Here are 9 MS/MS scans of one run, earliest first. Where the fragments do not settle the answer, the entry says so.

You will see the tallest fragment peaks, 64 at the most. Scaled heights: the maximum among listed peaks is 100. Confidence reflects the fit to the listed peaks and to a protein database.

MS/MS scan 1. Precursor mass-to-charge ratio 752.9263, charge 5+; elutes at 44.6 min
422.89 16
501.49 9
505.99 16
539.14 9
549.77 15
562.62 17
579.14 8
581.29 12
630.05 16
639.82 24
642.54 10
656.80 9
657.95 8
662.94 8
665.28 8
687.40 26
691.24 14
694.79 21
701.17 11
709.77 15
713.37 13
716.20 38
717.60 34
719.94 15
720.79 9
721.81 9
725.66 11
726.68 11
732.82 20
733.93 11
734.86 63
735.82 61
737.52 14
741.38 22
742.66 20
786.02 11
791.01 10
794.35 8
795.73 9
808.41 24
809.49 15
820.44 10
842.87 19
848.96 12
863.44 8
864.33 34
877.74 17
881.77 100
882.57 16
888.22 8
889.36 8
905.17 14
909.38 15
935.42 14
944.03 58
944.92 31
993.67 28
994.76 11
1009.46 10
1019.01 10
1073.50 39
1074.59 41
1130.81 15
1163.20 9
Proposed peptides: {"THMNTGVKDETC[Carbamidomethyl]QIC[Carbamidomethyl]VC[Carbamidomethyl]SAEGKDEYC[Carbamidomethyl]SQ[Deamidated]RPAK": "65%"}
Neutral mass: 3759.595 Da
Assigned peaks: y6 687.40, y8²⁺ 505.99, y16²⁺ 944.03, y17²⁺ 993.67, y18²⁺ 1073.50, y18³⁺ 716.20, b7 741.38, b14²⁺ 808.41

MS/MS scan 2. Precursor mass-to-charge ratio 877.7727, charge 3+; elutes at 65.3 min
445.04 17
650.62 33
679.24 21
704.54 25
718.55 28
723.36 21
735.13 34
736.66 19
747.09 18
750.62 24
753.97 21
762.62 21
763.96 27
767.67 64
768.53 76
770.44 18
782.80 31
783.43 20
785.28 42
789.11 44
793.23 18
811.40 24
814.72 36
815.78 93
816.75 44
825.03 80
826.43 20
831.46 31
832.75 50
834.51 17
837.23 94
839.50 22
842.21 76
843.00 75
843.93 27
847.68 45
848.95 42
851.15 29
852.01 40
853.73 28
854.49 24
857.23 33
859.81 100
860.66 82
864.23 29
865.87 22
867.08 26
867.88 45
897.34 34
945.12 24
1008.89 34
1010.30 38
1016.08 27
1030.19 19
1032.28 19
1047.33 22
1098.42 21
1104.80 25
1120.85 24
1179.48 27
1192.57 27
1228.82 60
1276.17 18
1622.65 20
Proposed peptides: {"KVQTNAALALSPC[Carbamidomethyl]VQNAADSGEMVR picked at isotope +1": "40%", "KVQTNAALALSPC[Carbamidomethyl]VQN[Deamidated]AADSGEMVR": "20%", "KVQTNAALALSPC[Carbamidomethyl]VQ[Deamidated]NAADSGEMVR": "5%"}
Either deamidation, or the instrument picked a heavier isotope.
Neutral mass: 2630.296 Da (M+1 peak)
Assigned peaks, taking the likeliest candidate: y7 793.23, y8 864.23, y14²⁺ 767.67, y16²⁺ 867.88, b8 826.43, b9 897.34, b23²⁺ 1179.48, b24²⁺ 1228.82, b16-H2O²⁺ 839.50, b22-H2O²⁺ 1104.80, b14-H2O²⁺ or y13²⁺ 718.55

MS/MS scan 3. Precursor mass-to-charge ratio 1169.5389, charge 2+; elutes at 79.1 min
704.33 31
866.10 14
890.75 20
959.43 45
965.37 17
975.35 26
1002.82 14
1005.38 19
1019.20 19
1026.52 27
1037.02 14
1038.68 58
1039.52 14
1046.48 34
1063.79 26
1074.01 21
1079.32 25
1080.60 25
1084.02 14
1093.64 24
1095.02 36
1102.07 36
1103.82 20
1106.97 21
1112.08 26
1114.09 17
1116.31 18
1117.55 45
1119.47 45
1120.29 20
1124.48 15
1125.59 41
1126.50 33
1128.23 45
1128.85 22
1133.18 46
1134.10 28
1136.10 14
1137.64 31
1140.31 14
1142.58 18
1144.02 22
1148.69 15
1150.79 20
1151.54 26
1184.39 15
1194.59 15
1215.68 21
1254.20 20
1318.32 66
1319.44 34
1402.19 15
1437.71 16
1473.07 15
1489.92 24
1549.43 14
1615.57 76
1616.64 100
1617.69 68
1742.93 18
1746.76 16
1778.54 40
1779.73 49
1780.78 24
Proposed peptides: {"C[Carbamidomethyl]TPTVYPAEPFDPASDAETLR picked at isotope +1": "90%"}
Mods: carbamidomethylation on C1
Formula: C102H153N25O36S
Neutral mass: 2337.063 Da (M+1 peak)
Assigned peaks: y6 704.33, y9 959.43, y12 1318.32, y15 1615.57, y16 1778.54, y19²⁺ 1038.68, b9 1019.20, b10 1116.31, y12 13C 1319.44, y16 13C 1779.73

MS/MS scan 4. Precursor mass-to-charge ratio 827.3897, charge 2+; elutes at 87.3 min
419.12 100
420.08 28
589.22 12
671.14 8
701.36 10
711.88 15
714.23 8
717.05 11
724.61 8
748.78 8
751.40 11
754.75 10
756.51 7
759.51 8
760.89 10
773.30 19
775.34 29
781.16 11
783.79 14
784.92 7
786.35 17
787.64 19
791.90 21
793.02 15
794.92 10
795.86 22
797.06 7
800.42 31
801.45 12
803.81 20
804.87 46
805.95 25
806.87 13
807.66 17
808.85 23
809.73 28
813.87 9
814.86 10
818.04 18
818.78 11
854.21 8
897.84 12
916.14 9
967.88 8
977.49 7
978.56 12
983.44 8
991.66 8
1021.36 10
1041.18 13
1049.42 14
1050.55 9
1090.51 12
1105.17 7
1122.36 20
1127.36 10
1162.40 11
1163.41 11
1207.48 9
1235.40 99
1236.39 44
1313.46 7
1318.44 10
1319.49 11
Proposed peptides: {"[Carbamidomethyl]-DYGVLDEESGIPFR": "70%"}
Neutral mass: 1652.765 Da
Assigned peaks: y3 419.12, y5 589.22, y9 1049.42, y10 1162.40, y12 1318.44, b10 1122.36, b11 1235.40, y3 13C 420.08, y9 13C 1050.55, b11 13C 1236.39, y12 13C 1319.49

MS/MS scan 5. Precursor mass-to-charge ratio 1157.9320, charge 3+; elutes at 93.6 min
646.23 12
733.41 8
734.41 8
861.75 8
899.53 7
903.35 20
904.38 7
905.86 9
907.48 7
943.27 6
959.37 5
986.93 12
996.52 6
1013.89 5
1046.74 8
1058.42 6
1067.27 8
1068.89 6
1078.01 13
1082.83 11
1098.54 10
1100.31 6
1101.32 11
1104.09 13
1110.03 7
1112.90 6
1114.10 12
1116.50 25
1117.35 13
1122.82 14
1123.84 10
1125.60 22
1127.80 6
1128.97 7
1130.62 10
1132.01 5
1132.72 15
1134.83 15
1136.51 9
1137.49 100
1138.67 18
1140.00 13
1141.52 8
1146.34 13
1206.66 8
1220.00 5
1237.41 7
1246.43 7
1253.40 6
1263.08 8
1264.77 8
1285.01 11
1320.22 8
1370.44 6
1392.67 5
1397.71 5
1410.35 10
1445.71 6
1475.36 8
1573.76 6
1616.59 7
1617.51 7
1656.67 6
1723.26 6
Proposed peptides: {"LKPPFPADVGLFGC[Carbamidomethyl]PTTVNNVETIAVSPTIC[Carbamidomethyl]R picked at isotope +1": "90%"}
Mods: carbamidomethylation on C14 and carbamidomethylation on C31
Formula: C155H248N40O46S2
Neutral mass: 3470.774 Da (M+1 peak)
Assigned peaks: y5 646.23, y8 903.35, y11 1246.43, y14 1573.76, y18²⁺ 986.93, y23²⁺ 1253.40, b21²⁺ 1112.90, b24²⁺ 1285.01, b25²⁺ 1320.22, b21-H2O²⁺ 1104.09, y6 or b7-H2O 733.41, y8 13C 904.38

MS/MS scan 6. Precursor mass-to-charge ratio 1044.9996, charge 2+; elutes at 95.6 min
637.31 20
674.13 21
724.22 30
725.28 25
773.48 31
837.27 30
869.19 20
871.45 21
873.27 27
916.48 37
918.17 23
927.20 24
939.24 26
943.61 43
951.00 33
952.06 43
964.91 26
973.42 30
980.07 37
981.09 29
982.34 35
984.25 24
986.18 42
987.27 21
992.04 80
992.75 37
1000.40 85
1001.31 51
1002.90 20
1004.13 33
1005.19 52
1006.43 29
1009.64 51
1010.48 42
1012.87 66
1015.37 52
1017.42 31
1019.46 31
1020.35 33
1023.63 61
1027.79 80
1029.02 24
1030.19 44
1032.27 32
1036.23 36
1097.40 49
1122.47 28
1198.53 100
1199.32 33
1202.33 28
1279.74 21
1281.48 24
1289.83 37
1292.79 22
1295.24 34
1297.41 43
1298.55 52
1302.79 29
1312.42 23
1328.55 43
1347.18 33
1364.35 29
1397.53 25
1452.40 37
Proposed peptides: {"SVATGFEVVTDEESFLMAR picked at isotope +1": "99%"}
Mods: none
Formula: C91H142N22O32S
Protein: Cystathionine beta-synthase-like protein (A0A220K8K7)
Protein positions: 259-277
Neutral mass: 2087.985 Da (M+1 peak)
Assigned peaks: y5 637.31, y6 724.22, y8 982.34, y9 1097.40, y10 1198.53, y11 1297.41, b13 1364.35, b7-H2O 674.13, b10-H2O 973.42

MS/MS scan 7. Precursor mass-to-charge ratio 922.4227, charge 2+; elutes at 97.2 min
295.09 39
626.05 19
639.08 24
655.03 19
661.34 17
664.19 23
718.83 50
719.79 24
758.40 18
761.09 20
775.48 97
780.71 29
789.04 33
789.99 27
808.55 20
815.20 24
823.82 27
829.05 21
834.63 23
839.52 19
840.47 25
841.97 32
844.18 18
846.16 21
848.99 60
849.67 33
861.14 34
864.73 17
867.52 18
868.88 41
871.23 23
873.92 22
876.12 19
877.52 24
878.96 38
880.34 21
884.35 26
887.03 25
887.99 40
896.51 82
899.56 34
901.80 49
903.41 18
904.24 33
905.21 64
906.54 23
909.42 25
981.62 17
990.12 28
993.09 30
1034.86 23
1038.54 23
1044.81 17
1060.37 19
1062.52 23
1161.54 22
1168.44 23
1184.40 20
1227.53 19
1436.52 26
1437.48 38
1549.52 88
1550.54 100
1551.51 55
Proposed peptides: no peptide assigned
Neutral mass: 1842.831 Da

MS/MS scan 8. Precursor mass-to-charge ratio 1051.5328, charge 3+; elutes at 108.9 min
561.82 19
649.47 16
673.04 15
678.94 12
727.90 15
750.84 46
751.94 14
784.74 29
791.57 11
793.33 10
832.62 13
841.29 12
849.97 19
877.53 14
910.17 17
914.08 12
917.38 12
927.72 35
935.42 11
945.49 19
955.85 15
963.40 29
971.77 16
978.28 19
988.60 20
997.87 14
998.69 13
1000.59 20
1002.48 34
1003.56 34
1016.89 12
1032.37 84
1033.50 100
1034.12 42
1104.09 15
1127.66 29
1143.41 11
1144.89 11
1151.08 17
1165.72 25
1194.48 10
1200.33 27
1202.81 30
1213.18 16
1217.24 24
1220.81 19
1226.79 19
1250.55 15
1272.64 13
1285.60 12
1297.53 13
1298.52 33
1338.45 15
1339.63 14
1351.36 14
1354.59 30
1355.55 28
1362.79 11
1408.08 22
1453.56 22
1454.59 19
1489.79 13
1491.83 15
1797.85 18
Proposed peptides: {"VMIDMTIDNIPNEVIVGPYAC[Carbamidomethyl]EIIIYR picked at isotope +1": "60%"}
Neutral mass: 3151.577 Da (M+1 peak)
Assigned peaks: y9 1200.33, y10 1297.53, y10²⁺ 649.47, y11 1354.59, y12 1453.56, y17²⁺ 1003.56, b9 1033.50, b14²⁺ 793.33, b15²⁺ 849.97, b16 1797.85, b17²⁺ 927.72, b24²⁺ 1351.36, b25²⁺ 1408.08, b23-H2O²⁺ 1285.60, y11 13C 1355.55, y12 13C 1454.59

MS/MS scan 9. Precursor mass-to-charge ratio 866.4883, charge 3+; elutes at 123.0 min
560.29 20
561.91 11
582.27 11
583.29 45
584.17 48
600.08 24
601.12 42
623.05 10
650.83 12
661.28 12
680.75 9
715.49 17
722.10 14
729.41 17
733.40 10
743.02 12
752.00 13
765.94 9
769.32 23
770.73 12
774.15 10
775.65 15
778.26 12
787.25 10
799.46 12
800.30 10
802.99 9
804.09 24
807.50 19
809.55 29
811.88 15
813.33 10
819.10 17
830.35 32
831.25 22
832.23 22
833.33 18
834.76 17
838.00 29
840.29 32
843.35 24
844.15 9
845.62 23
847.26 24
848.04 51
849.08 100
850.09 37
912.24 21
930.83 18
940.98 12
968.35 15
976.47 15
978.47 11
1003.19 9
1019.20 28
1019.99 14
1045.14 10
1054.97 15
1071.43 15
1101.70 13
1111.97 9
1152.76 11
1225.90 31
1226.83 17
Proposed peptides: none found
Neutral mass: 2596.443 Da

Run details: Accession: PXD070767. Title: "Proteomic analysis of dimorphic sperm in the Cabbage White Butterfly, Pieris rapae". Species of origin: Pieris rapae rapae. Experimental condition: health: wild-caught adult male. Enzyme: trypsin. Data were collected with CID fragmentation on Orbitrap Fusion Lumos. Fragments were measured at unit resolution, so match them within 0.5 m/z.